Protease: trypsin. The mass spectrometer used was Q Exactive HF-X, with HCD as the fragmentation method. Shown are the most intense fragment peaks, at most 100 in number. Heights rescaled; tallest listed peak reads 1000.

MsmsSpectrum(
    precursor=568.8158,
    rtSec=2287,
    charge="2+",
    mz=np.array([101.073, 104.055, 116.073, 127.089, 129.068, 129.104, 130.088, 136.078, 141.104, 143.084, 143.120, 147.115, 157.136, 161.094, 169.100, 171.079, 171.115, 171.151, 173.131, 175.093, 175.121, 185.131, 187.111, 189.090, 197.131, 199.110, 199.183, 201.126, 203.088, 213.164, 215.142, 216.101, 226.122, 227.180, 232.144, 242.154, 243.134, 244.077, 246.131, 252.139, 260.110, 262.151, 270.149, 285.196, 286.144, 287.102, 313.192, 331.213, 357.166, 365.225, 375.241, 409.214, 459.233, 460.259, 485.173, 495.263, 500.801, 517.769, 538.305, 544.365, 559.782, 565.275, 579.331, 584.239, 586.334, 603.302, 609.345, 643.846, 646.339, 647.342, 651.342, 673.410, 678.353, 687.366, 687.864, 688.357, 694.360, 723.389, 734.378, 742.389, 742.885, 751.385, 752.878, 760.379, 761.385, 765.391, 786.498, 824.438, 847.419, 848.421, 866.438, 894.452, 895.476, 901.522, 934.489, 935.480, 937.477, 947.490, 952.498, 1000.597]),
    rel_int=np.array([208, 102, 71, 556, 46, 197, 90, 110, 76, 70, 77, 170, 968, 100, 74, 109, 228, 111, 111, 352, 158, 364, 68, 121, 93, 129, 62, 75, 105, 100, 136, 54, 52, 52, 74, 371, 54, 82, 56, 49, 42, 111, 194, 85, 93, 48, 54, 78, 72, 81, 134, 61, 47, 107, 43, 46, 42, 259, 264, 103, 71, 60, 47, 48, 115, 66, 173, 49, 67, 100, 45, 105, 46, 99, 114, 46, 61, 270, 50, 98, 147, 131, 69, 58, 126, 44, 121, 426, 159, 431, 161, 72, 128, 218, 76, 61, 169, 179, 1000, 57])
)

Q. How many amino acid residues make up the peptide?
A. A total of 11 residues.

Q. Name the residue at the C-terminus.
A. Arginine [R].

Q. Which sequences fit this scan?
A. ALGATNAYLSR
Estimated probability: 99%
Runners-up: none

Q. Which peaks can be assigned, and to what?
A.
- Y immonium, 136.078
- a_2, 157.136
- y_1, 175.121
- b_2, 185.131
- b_3, 242.154
- y_2, 262.151
- a_4, 285.196
- b_4, 313.192
- y_3, 375.241
- y_4, 538.305
- y_5, 609.345
- y_6, 723.389
- y_7, 824.438
- y_8, 895.476
- y_9-H2O, 934.489
- y_9-NH3, 935.480
- y_9, 952.498
Another precursor seems to contribute: STVSNWEVGR (2+, m/z 567.79): b_2 189.090, y_2 232.144, y_3 331.213, y_4 460.259, y_5 646.339, y_7 847.419